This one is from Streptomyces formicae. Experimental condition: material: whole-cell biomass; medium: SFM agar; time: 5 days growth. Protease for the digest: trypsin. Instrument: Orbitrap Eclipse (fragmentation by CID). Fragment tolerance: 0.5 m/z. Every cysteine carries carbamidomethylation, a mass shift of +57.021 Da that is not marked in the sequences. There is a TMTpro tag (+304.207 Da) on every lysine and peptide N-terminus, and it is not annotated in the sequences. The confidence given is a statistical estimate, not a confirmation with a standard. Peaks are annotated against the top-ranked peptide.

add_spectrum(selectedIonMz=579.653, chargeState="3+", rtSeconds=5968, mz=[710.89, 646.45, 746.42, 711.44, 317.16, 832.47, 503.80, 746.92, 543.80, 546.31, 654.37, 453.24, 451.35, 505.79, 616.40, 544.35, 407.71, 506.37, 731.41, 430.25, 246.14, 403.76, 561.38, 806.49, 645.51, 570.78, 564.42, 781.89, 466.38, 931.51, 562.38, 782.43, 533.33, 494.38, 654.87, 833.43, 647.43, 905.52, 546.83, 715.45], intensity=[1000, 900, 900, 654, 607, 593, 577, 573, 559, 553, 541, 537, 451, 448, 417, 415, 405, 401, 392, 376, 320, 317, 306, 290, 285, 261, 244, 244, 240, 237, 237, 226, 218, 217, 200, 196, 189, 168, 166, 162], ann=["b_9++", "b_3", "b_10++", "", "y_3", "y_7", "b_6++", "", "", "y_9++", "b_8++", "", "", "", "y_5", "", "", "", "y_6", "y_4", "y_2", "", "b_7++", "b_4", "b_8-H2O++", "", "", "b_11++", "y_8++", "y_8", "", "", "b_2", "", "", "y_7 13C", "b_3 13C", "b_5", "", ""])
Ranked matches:
- DLICVTDWLAAR (90%)
Mods: only the fixed ones
Elemental formula: C71[13C]7H126N18[15N]2O22S
Intensity explained: 60%
Bond coverage: 10 of 11
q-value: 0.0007
Measured neutral mass: 1735.937 Da
Order not fixed by the main ion series: D1-L2